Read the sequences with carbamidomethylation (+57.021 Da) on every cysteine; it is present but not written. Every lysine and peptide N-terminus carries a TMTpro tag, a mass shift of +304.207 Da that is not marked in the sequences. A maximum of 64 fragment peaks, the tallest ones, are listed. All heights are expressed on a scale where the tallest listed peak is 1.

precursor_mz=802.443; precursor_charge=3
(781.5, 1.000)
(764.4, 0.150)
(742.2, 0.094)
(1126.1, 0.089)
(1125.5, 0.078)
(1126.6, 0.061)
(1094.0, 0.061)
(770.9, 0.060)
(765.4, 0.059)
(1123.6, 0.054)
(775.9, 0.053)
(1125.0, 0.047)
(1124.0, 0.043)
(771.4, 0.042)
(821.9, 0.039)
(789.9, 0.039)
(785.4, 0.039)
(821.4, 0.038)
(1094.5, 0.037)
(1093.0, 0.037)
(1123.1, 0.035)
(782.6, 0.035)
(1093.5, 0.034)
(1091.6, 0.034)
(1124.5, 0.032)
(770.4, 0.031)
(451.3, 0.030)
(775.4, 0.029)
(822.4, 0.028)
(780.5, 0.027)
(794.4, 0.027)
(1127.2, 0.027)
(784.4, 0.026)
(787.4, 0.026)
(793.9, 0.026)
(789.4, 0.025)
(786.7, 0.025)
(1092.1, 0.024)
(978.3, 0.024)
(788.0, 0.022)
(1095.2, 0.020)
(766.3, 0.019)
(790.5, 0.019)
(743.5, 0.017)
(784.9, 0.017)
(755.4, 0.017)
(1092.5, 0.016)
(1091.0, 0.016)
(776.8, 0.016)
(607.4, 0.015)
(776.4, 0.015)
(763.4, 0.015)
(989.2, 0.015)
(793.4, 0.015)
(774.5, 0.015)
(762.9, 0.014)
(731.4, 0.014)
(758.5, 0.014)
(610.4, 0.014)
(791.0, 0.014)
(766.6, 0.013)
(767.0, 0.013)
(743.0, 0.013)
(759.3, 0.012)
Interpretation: STFSFSM[Oxidation]TKPSEK - good
Modifications: oxidation on M7; Cleavages seen: 2 of 12; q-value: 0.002; Neutral mass: 2404.307 Da; Order not fixed by the main ion series: S1-K9, P10-E12
Identified fragments:
  451.3 y1
  764.4 y4
  821.4 b9 2+
  765.4 y4 isotope

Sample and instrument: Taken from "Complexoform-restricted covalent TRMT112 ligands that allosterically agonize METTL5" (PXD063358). The specimen is from Homo sapiens. The sample: strain: Ramos; material: cells; extract: streptavidin enrichment of probe-labelled proteins (protein-directed ABPP); method: TMT multiplex, MS3, Orbitrap; multiplexed conditions: DMSO or competitors FWG-1A, FWG-1B, FWG-2A, FWG-2B (50 µM, 3 h) followed by alkyne probes FWG-3A, FWG-3B, FWG-4A, FWG-4B (10 µM, 1 h); fraction: 10. Enzymatic digestion was performed using trypsin. Dissociation method: CID. Fragments were measured at unit resolution, so match them within 0.5 m/z.